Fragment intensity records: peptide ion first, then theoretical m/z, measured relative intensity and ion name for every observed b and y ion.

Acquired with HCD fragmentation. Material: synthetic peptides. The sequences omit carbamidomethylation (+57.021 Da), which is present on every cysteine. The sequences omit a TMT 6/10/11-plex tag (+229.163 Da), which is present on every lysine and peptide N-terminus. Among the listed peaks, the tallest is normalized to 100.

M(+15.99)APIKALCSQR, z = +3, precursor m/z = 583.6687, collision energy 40
add_peak(175.1190, 87.0) y1
add_peak(303.1775, 10.1) y2
add_peak(377.2056, 14.5) b1
add_peak(390.2096, 14.5) y3
add_peak(448.2427, 10.1) b2
add_peak(508.3224, 14.5) b5²⁺
add_peak(543.8409, 15.9) b6²⁺
add_peak(546.3133, 15.9) y7²⁺
add_peak(550.2402, 17.4) y4
add_peak(600.3829, 7.2) b7²⁺
add_peak(651.3817, 100.0) y9²⁺
add_peak(658.3796, 2.9) b4
add_peak(663.3243, 14.5) y5
add_peak(680.3983, 2.9) b8²⁺
add_peak(686.9003, 100.0) y10²⁺
add_peak(734.3614, 34.8) y6
add_peak(787.9436, 2.9) b10²⁺
add_peak(1091.6193, 8.7) y7
add_peak(1204.7034, 2.9) y8
add_peak(1301.7561, 11.6) y9

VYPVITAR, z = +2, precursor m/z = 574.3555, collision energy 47
add_peak(175.1190, 64.0) y1
add_peak(246.1561, 15.0) y2
add_peak(329.2386, 64.0) b1
add_peak(347.2037, 10.0) y3
add_peak(460.2878, 15.0) y4
add_peak(492.3019, 100.0) b2
add_peak(559.3562, 5.0) y5
add_peak(589.3547, 17.0) b3
add_peak(656.4090, 21.0) y6
add_peak(688.4232, 29.0) b4
add_peak(801.5072, 5.0) b5
add_peak(819.4723, 15.0) y7

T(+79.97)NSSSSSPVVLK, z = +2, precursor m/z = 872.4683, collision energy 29
add_peak(376.2757, 100.0) y1
add_peak(411.1842, 58.0) b1
add_peak(489.3598, 70.0) y2
add_peak(525.2272, 10.0) b2
add_peak(588.4282, 37.0) y3
add_peak(612.2592, 9.0) b3
add_peak(687.4966, 3.0) y4
add_peak(699.2912, 3.0) b4
add_peak(784.5494, 55.0) y5
add_peak(786.3232, 3.0) b5
add_peak(871.5814, 19.0) y6
add_peak(958.6135, 12.0) y7
add_peak(960.3873, 5.0) b7
add_peak(1045.6455, 11.0) y8
add_peak(1132.6775, 10.0) y9
add_peak(1156.5084, 7.0) b9
add_peak(1219.7096, 8.0) y10
add_peak(1255.5769, 8.0) b10
add_peak(1333.7524, 22.0) y11
add_peak(1368.6609, 6.0) b11

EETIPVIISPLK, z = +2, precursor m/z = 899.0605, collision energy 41
add_peak(359.2128, 30.0) b1
add_peak(376.2757, 98.0) y1
add_peak(488.2554, 63.0) b2
add_peak(489.3598, 23.0) y2
add_peak(586.4125, 59.0) y3
add_peak(589.3031, 100.0) b3
add_peak(673.4446, 44.0) y4
add_peak(702.3871, 53.0) b4
add_peak(786.5287, 13.0) y5
add_peak(799.4399, 7.0) b5
add_peak(898.5083, 14.0) b6
add_peak(899.6127, 30.0) y6
add_peak(1011.5924, 8.0) b7
add_peak(1095.7339, 12.0) y8

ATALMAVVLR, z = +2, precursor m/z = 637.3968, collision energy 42
add_peak(175.1190, 94.0) y1
add_peak(288.2030, 10.0) y2
add_peak(301.2073, 31.0) b1
add_peak(387.2714, 8.0) y3
add_peak(402.2550, 19.0) b2
add_peak(473.2921, 33.0) b3
add_peak(486.3398, 4.0) y4
add_peak(557.3770, 9.0) y5
add_peak(586.3762, 75.0) b4
add_peak(688.4174, 13.0) y6
add_peak(717.4167, 77.0) b5
add_peak(788.4538, 100.0) b6
add_peak(801.5015, 12.0) y7
add_peak(872.5386, 15.0) y8
add_peak(887.5222, 44.0) b7
add_peak(973.5863, 31.0) y9
add_peak(986.5906, 10.0) b8

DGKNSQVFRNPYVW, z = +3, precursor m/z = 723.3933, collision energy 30
add_peak(205.0972, 74.2) y1
add_peak(304.1656, 38.7) y2
add_peak(345.1971, 54.8) b1
add_peak(380.2419, 9.7) b3²⁺
add_peak(402.2186, 3.2) b2
add_peak(437.2634, 22.6) b4²⁺
add_peak(480.7794, 16.1) b5²⁺
add_peak(544.8087, 41.9) b6²⁺
add_peak(564.2817, 12.9) y4
add_peak(594.3429, 51.6) b7²⁺
add_peak(667.8771, 16.1) b8²⁺
add_peak(745.9276, 22.6) b9²⁺
add_peak(802.9491, 32.2) b10²⁺
add_peak(834.4257, 6.5) y6
add_peak(851.4755, 12.9) b11²⁺
add_peak(912.4913, 45.2) y13²⁺
add_peak(933.0071, 100.0) b12²⁺
add_peak(960.5515, 6.5) b5
add_peak(981.4941, 12.9) y7
add_peak(982.5413, 77.4) b13²⁺
add_peak(1080.5625, 12.9) y8
add_peak(1208.6211, 6.5) y9
add_peak(1295.6531, 19.4) y10

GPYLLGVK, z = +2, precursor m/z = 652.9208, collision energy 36
add_peak(287.1917, 58.0) b1
add_peak(376.2757, 76.0) y1
add_peak(384.2444, 3.0) b2
add_peak(475.3441, 16.0) y2
add_peak(509.8286, 3.0) y7²⁺
add_peak(532.3656, 100.0) y3
add_peak(547.3077, 42.0) b3
add_peak(645.4497, 82.0) y4
add_peak(660.3918, 90.0) b4
add_peak(758.5338, 31.0) y5
add_peak(773.4759, 55.0) b5
add_peak(830.4974, 44.0) b6
add_peak(921.5970, 9.0) y6
add_peak(929.5658, 36.0) b7
add_peak(1018.6498, 42.0) y7

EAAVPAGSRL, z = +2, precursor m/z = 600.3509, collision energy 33
add_peak(132.1019, 0.1) y1
add_peak(288.2030, 0.1) y2
add_peak(359.2128, 2.3) b1
add_peak(375.2350, 0.1) y3
add_peak(430.2499, 0.7) b2
add_peak(432.2565, 0.1) y4
add_peak(501.2870, 2.0) b3
add_peak(534.8036, 2.6) b9²⁺
add_peak(600.3464, 100.0) y6
add_peak(697.4082, 0.1) b5
add_peak(699.4148, 0.3) y7
add_peak(768.4453, 0.3) b6
add_peak(770.4519, 0.3) y8
add_peak(825.4668, 0.2) b7
add_peak(841.4890, 0.7) y9
add_peak(912.4988, 0.1) b8

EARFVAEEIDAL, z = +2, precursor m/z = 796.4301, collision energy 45
add_peak(132.1019, 52.0) y1
add_peak(203.1390, 20.0) y2
add_peak(359.2128, 57.3) b1
add_peak(430.2499, 29.3) b2
add_peak(452.2661, 30.7) b6²⁺
add_peak(516.7874, 100.0) b7²⁺
add_peak(581.3087, 74.7) b8²⁺
add_peak(581.8088, 22.7) y10²⁺
add_peak(586.3510, 17.3) b3
add_peak(637.8508, 8.0) b9²⁺
add_peak(695.3642, 26.7) b10²⁺
add_peak(733.4194, 8.0) b4
add_peak(832.4879, 9.3) b5
add_peak(903.5250, 10.7) b6
add_peak(1032.5675, 28.0) b7
add_peak(1161.6101, 20.0) b8
add_peak(1162.6102, 9.3) y10
add_peak(1389.7212, 4.0) b10

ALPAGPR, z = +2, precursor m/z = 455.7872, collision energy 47
add_peak(175.1190, 53.0) y1
add_peak(272.1717, 12.0) y2
add_peak(301.2073, 97.0) b1
add_peak(329.1932, 7.0) y3
add_peak(400.2303, 5.0) y4
add_peak(414.2914, 100.0) b2
add_peak(497.2831, 26.0) y5
add_peak(511.3441, 11.0) b3
add_peak(582.3813, 15.0) b4
add_peak(639.4027, 9.0) b5

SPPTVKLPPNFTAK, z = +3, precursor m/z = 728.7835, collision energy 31
add_peak(317.2022, 23.1) b1
add_peak(376.2757, 15.4) y1
add_peak(502.2923, 46.1) y7²⁺
add_peak(534.8445, 23.1) b6²⁺
add_peak(591.3865, 100.0) b7²⁺
add_peak(906.5247, 15.4) y6
add_peak(934.5741, 46.1) y13²⁺
add_peak(1003.5774, 61.5) y7
add_peak(1181.7659, 15.4) b7